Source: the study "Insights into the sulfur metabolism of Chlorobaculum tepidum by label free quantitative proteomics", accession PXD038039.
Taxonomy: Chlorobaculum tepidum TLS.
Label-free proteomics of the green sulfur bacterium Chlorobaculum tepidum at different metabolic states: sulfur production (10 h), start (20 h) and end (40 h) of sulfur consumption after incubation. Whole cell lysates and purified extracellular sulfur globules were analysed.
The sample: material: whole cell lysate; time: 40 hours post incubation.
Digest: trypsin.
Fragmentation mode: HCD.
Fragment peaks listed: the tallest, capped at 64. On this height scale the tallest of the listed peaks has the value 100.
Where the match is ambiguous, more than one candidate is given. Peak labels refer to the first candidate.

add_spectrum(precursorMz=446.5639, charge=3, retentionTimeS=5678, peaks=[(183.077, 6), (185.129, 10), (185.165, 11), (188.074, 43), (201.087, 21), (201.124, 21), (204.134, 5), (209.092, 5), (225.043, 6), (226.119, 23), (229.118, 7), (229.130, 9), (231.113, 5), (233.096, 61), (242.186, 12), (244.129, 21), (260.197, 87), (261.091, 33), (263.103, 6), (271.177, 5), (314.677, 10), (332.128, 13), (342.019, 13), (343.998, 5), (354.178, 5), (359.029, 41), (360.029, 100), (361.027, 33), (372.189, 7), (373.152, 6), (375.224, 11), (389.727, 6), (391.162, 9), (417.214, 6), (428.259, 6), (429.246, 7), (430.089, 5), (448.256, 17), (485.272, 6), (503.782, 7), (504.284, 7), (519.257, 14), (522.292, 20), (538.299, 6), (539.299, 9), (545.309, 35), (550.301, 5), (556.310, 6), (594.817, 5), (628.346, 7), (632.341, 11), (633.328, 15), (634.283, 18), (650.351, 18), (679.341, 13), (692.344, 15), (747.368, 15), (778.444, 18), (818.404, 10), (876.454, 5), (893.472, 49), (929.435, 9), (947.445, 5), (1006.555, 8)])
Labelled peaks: 260.197: y2, 375.224: y3, 522.292: y4, 650.351: y5, 778.444: y6, 389.727: y6^2, 893.472: y7, 1006.555: y8, 503.782: y8^2, 539.299: y9^2, 261.091: b2, 332.128: b3, 242.186: y2-18, 504.284: y4-18, 632.341: y5-18, 633.328: y5-17, 876.454: y7-17, 594.817: y10-18^2, 233.096: a2, 372.189: internal DKQ, 391.162: internal QFD, 485.272: internal IDKQ, 519.257: internal DKQF
Proposed peptides:
1. MEAIDKQFDLK 99%
Modifications: none
Chemical formula: C59H96N14O19S
Share of listed intensity explained: 42%
Bonds covered: 8 of 10
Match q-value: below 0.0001
From protein: DNA-directed RNA polymerase subunit beta (rpoB, Q8KG15)
Position in protein: 942-952
Organism: Chlorobaculum tepidum
Observed mass: 1336.670 Da